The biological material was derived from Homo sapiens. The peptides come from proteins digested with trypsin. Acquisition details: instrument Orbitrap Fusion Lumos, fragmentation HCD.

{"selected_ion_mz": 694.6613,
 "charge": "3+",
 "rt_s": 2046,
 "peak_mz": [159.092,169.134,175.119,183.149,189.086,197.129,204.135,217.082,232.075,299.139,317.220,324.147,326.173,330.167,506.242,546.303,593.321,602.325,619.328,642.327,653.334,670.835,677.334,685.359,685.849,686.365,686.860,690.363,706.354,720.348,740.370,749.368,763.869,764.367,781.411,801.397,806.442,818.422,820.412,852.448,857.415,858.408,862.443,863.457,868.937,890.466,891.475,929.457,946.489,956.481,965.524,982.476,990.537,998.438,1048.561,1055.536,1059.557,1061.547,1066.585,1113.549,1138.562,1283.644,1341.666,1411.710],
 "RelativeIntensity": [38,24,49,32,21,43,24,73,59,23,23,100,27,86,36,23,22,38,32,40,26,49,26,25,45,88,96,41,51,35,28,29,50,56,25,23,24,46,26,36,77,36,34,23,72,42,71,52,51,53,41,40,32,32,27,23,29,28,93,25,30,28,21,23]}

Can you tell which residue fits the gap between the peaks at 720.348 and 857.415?
With a residue mass of 137.059, histidine (H) matches the gap of 137.067.

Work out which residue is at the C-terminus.
Arginine, i.e. R.

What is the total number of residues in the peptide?
20 amino acid residues.

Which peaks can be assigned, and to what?
| m/z | ion |
|---|---|
| 175.119 | y1 |
| 546.303 | y6 |
| 720.348 | y7 |
| 857.415 | y8 |
| 956.481 | y9 |
| 1055.536 | y10 |
| 1283.644 | y12 |
| 642.327 | y12++ |
| 670.835 | y13++ |
| 1411.710 | y14 |
| 706.354 | y14++ |
| 763.869 | y15++ |
| 820.412 | y16++ |
| 868.937 | y17++ |
| 232.075 | b2 |
| 326.173 | int PLD |
| 764.367 | y15++ 13C |

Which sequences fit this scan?
AC[Carbamidomethyl]NPLDAGPMVVHC[Propionamide]SAGVGR
Confidence: 90%

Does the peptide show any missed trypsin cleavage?
Count: 0.

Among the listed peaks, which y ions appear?
y1, y6, y7, y8, y9, y10, y12, y13, y14, y15, y16 and y17.